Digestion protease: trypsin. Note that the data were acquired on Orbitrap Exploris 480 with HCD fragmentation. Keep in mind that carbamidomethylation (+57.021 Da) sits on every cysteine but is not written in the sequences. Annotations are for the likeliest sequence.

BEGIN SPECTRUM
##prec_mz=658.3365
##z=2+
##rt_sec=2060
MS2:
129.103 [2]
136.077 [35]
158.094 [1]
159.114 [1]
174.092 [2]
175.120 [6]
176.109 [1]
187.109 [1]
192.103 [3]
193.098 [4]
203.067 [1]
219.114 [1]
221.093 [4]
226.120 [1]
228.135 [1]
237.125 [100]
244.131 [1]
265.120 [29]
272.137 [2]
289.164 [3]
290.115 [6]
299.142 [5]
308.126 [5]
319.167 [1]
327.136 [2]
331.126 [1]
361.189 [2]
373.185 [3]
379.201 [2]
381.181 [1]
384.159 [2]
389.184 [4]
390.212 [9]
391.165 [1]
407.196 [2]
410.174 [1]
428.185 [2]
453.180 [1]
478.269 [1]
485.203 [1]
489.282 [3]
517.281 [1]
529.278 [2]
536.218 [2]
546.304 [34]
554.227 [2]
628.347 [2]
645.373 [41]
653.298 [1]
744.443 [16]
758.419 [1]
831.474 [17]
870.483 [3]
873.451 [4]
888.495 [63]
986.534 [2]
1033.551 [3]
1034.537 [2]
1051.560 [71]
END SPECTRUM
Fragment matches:
y1: 175.12
y2: 289.16
y3: 390.21
y4: 489.28
y5: 546.30
y6: 645.37
y7: 744.44
y8: 831.47
y9: 888.50
y10: 1051.56
b2: 265.12
b3: 428.19
b4: 485.20
y1-NH3: 158.09
y2-NH3: 272.14
y3-NH3: 373.19
y5-NH3: 529.28
y6-NH3: 628.35
y9-H2O: 870.48
y10-H2O: 1033.55
y10-NH3: 1034.54
y10-H2O++: 517.28
b3-H2O: 410.17
b5-H2O: 554.23
b6-H2O: 653.30
a2: 237.13
internal SV-CO: 159.11
internal SV: 187.11
internal YG-CO: 193.10
internal YG: 221.09
internal GSV-H2O: 226.12
internal GSV: 244.13
internal YGS-H2O: 290.12
internal YY-CO: 299.14
internal YGS: 308.13
internal YY: 327.14
internal YYG: 384.16
internal YGSV: 407.20
Y immonium: 136.08
Proposed peptide: TYYGSVVGVTNR - firm, 99%
PTMs: none
Molecular formula: C58H90N16O19
Theoretical neutral mass: 1314.6568 Da
Mass error: +1.2 ppm
Bond coverage: 10 of 11
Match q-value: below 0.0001
Precursor neutral mass: 1314.658 Da
Order not shown by the fragments: T1-Y2